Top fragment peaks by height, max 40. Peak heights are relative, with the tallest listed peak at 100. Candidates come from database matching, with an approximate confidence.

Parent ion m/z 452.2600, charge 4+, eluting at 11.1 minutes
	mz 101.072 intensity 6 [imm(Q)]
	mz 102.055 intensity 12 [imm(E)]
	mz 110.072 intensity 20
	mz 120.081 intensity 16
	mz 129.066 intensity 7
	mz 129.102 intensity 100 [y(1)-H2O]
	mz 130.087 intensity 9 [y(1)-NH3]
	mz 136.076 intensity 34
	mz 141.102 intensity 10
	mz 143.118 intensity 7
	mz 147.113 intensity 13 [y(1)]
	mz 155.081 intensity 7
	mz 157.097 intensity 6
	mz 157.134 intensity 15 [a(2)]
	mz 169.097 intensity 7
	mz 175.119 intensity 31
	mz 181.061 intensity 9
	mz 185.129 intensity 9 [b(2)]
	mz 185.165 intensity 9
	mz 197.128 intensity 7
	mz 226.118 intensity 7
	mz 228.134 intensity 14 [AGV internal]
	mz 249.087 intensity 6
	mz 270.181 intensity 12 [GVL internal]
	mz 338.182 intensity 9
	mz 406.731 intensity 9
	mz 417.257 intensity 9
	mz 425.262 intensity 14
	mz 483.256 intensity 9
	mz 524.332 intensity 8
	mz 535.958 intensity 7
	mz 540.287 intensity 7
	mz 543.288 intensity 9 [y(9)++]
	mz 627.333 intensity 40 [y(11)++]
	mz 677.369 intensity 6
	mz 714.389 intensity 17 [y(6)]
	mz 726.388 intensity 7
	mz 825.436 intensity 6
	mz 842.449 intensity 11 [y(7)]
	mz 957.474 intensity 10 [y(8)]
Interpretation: IAGVLVPAKDQPGRQEK
Assignment confidence: 90%
Other contenders: none close
Mods: none; Chemical formula: C79H136N24O24; Theoretical neutral mass: 1805.0159 Da; Cleavages seen: 7 of 16; Protein: Epiplakin (EPPK1, P58107); Organism: Homo sapiens; Order taken from the database: I1-A2, G3-V6, P7-A8, P12-E16

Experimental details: The sample is from Homo sapiens. Fragmentation was done with HCD.